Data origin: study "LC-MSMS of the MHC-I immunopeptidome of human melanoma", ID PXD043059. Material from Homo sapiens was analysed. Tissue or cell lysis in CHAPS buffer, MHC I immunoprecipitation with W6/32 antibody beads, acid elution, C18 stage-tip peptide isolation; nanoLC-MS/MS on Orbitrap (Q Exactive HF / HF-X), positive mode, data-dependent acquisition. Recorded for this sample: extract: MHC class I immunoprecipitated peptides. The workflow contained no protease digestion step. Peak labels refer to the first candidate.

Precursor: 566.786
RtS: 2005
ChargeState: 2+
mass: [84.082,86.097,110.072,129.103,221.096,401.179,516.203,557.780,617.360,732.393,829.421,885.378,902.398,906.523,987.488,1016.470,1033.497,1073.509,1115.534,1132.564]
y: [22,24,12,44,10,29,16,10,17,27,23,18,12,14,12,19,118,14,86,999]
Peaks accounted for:
* 617.360 = y5
* 732.393 = y6 +D
* 401.179 = b3 +RED
* 516.203 = b4 +D
* 902.398 = b7 +RET
* 829.421 = y7-18
* 885.378 = b7-17
* 557.780 = parent-18^2+
* 1132.564 = parent
* 86.097 = immonium L/I
ID: REDDRETLV - 90%
Formula: C45H77N15O19
Calculated monoisotopic mass: 1131.5520 Da
Explained intensity: 77%
Bond coverage: 3 of 8
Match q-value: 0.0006
Protein match: Anillin (ANLN, Q9NQW6)
Location: 1065-1073
Observed mass: 1131.557 Da